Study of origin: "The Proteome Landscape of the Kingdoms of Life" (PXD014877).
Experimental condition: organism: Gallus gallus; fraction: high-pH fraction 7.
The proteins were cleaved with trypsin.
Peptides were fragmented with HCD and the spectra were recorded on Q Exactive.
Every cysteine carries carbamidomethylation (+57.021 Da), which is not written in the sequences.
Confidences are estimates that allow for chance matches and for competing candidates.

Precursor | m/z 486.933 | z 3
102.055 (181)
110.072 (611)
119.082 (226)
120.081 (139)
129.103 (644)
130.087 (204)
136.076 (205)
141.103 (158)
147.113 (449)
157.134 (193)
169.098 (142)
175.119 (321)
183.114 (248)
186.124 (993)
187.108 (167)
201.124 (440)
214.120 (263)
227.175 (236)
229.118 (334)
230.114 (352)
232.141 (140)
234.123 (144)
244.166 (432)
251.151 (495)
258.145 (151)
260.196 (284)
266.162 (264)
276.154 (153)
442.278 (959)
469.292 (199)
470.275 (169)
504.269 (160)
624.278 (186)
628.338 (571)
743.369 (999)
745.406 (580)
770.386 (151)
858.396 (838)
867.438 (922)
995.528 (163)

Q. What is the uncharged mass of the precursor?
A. The value is 1457.777 Da, the product of (m/z − 1.00728) and 3.

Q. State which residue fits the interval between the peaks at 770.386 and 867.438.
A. The spacing comes out at 97.052. That corresponds to proline (P), residue mass 97.053.

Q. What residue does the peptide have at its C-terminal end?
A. Lysine (K).

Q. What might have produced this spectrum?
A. {"NVLHKPPYEHPK": "confident"}

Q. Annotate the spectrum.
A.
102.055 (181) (immonium E)
110.072 (611) (immonium H)
119.082 (226) (n/a)
120.081 (139) (n/a)
129.103 (644) (y1-H2O)
130.087 (204) (y1-NH3)
136.076 (205) (immonium Y)
141.103 (158) (n/a)
147.113 (449) (y1)
157.134 (193) (n/a)
169.098 (142) (n/a)
175.119 (321) (n/a)
183.114 (248) (n/a)
186.124 (993) (a2)
187.108 (167) (n/a)
201.124 (440) (n/a)
214.120 (263) (b2)
227.175 (236) (n/a)
229.118 (334) (n/a)
230.114 (352) (n/a)
232.141 (140) (n/a)
234.123 (144) (n/a)
244.166 (432) (y2)
251.151 (495) (n/a)
258.145 (151) (n/a)
260.196 (284) (n/a)
266.162 (264) (n/a)
276.154 (153) (n/a)
442.278 (959) (n/a)
469.292 (199) (n/a)
470.275 (169) (n/a)
504.269 (160) (n/a)
624.278 (186) (int. PPYEH)
628.338 (571) (n/a)
743.369 (999) (n/a)
745.406 (580) (n/a)
770.386 (151) (y6)
858.396 (838) (n/a)
867.438 (922) (y7)
995.528 (163) (y8)

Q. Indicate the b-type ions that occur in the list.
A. b2.

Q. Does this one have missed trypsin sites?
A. The peptide contains none.

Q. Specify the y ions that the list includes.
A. y1, y2, y6, y7 and y8.